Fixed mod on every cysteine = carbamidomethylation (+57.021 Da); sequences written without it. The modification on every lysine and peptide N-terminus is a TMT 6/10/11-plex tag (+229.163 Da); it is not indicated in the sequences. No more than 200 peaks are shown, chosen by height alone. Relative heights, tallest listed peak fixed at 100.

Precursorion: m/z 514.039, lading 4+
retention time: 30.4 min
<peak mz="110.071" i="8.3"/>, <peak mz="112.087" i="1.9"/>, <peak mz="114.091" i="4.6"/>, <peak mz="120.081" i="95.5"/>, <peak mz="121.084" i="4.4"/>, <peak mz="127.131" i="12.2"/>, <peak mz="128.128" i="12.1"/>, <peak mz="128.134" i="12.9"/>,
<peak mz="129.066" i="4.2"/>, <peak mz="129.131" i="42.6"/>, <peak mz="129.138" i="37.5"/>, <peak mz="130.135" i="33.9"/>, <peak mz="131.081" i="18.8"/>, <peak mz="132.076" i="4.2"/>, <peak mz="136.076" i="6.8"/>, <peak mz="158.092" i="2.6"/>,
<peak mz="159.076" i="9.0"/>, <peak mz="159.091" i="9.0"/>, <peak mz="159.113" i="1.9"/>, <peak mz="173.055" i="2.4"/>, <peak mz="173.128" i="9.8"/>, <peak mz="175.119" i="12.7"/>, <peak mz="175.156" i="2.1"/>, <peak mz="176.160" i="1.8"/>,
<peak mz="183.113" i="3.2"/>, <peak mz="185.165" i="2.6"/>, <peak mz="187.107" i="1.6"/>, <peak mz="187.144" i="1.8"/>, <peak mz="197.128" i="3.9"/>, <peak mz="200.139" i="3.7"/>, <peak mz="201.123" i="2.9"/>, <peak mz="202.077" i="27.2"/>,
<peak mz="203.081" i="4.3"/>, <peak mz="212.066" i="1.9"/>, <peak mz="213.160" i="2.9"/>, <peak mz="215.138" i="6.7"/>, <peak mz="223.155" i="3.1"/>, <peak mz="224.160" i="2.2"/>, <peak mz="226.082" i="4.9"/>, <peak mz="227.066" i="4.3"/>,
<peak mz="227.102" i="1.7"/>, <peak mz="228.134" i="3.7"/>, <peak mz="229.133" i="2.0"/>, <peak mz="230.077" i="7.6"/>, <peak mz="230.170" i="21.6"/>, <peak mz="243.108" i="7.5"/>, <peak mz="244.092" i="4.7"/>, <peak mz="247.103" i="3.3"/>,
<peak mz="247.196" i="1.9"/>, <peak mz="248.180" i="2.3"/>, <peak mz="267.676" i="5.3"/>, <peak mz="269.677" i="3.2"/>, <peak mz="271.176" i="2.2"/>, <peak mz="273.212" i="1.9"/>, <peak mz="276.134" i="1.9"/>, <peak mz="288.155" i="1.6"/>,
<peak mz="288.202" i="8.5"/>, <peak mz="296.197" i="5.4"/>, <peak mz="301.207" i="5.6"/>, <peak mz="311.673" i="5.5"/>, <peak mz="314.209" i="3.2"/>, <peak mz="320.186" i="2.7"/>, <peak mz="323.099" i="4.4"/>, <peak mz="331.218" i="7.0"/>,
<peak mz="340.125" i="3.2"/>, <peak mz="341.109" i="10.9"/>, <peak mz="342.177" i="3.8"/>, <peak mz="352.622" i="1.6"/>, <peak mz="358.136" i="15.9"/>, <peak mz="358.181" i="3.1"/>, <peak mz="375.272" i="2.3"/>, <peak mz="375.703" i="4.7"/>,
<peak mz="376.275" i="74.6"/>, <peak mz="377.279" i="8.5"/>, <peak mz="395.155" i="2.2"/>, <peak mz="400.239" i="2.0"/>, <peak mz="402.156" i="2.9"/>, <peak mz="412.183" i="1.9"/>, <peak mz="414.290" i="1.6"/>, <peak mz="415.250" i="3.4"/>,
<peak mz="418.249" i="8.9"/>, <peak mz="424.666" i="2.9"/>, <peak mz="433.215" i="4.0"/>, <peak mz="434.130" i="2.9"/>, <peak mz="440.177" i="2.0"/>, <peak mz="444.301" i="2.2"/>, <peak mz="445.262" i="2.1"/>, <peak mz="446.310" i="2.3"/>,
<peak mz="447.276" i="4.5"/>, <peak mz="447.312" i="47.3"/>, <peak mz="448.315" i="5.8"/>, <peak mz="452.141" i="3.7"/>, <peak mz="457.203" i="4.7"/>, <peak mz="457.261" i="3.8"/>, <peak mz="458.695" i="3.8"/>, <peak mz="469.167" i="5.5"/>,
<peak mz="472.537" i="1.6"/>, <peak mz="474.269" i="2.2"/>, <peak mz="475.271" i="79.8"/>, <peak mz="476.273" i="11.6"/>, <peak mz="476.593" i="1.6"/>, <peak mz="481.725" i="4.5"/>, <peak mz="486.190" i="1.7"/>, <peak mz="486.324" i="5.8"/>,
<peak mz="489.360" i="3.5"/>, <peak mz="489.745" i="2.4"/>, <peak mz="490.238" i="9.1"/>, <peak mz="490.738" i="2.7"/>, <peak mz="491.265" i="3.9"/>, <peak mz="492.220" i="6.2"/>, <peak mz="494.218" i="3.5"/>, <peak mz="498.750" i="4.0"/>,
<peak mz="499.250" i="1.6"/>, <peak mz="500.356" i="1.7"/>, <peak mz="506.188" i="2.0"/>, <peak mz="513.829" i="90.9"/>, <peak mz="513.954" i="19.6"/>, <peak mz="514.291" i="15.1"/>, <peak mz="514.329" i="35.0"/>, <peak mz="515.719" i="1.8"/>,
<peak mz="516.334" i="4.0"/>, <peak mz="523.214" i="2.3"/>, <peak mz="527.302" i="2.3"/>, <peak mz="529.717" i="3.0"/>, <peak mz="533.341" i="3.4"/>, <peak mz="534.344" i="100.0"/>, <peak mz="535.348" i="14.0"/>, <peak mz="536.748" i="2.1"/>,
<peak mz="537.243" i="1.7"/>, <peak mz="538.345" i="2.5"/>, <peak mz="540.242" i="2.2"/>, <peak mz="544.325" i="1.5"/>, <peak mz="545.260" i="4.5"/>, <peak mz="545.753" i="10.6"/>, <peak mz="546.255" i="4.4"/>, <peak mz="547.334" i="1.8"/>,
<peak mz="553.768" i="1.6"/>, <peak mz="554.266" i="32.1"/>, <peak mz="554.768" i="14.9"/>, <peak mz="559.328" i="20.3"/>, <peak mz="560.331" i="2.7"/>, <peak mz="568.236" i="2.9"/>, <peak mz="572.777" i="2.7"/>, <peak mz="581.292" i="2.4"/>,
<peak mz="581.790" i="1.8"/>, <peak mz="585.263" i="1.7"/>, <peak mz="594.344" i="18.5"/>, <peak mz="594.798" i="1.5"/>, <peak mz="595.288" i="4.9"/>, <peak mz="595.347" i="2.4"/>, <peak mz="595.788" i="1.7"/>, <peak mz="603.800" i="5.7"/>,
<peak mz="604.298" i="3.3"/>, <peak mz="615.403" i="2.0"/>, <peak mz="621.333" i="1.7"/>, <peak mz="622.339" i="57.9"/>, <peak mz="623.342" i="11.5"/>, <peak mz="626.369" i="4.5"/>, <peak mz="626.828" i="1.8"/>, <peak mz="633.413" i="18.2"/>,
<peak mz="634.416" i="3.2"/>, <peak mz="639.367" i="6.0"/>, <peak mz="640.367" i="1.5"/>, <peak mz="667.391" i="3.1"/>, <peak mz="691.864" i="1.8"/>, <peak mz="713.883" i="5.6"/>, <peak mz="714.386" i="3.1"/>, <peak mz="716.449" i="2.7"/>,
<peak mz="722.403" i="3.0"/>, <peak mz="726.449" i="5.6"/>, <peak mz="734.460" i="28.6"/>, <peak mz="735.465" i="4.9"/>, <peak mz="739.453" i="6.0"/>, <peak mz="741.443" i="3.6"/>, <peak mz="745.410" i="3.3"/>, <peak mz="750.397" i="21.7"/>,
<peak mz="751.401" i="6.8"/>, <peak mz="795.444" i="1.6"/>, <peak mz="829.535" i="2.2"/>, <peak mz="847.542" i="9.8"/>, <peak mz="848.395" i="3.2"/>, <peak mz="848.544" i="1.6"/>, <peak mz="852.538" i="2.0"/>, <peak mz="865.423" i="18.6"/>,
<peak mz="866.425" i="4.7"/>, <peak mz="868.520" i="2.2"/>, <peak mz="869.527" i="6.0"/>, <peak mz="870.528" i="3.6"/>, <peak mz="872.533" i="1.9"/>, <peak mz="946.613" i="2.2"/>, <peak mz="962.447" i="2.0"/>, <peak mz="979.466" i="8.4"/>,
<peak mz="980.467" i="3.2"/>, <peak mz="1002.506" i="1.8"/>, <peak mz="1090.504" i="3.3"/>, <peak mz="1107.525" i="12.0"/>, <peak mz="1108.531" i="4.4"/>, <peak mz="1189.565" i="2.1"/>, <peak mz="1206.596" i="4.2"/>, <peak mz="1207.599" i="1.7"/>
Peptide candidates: {"TSGFQDNQVITVSAK": "very strong"}
Mods: only the fixed ones
Formula: C84[13C]8H151N21[15N]2O29
Theoretical neutral mass: 2052.1257 Da
Backbone bonds with an ion: 14 of 14
Measured neutral mass: 2052.127 Da
Residues whose order the peaks leave open: none
Ion assignments: 120.081 -> imm F | 121.084 -> imm F isotope | 127.131 -> reporter ion | 128.128 -> reporter ion | 128.134 -> reporter ion | 129.131 -> reporter ion | 129.138 -> reporter ion | 130.135 -> reporter ion | 131.081 -> SA-CO internal | 159.076 -> SA internal | 159.113 -> VS-CO internal | 173.128 -> TV-CO internal | 183.113 -> TV-H2O internal | 185.165 -> VI-CO internal | 187.107 -> VS internal | 187.144 -> IT-CO internal | 197.128 -> IT-H2O internal | 200.139 -> QV-CO internal | 201.123 -> TV internal | 213.160 -> VI internal | 215.138 -> IT internal | 228.134 -> QV internal | 230.077 -> DN internal | 230.170 -> whole tag | 243.108 -> NQ internal | 244.092 -> QD internal | 267.676 -> y3++ | 276.134 -> FQ internal | 288.155 -> TVS internal | 296.197 -> VIT-H2O internal | 314.209 -> VIT internal | 331.218 -> b1+ | 342.177 -> NQV internal | 358.136 -> QDN internal | 376.275 -> y1+ | 377.279 -> y1+ isotope | 400.239 -> b2-H2O+ | 418.249 -> b2+ | 447.276 -> a3+ | 447.312 -> y2+ | 448.315 -> y2+ isotope | 457.203 -> DNQV internal | 457.261 -> b3-H2O+ | 475.271 -> b3+ | 476.273 -> b3+ isotope | 486.190 -> QDNQ internal | 516.334 -> y3-H2O+ | 534.344 -> y3+ | 535.348 -> y3+ isotope | 594.344 -> a4+ | 595.347 -> a4+ isotope | 615.403 -> y4-H2O+ | 622.339 -> b4+ | 623.342 -> b4+ isotope | 633.413 -> y4+ | 634.416 -> y4+ isotope | 716.449 -> y5-H2O+ | 722.403 -> a5+ | 734.460 -> y5+ | 735.465 -> y5+ isotope | 750.397 -> b5+ | 751.401 -> b5+ isotope | 829.535 -> y6-H2O+ | 847.542 -> y6+ | 848.395 -> b6-NH3+ | 848.544 -> y6+ isotope | 865.423 -> b6+ | 866.425 -> b6+ isotope | 946.613 -> y7+ | 962.447 -> b7-NH3+ | 979.466 -> b7+ | 980.467 -> b7+ isotope | 1090.504 -> b8-NH3+ | 1107.525 -> b8+ | 1108.531 -> b8+ isotope | 1189.565 -> b9-NH3+ | 1206.596 -> b9+ | 1207.599 -> b9+ isotope

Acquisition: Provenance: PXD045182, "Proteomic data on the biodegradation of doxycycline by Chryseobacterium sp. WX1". The sample derives from Chryseobacterium sp. P567. Recorded for this sample: strain: WX1; material: cells; time: 24 h; medium: doxycycline degradation medium. The digestion used trypsin. Fragmentation: HCD; instrument: Orbitrap Exploris 480.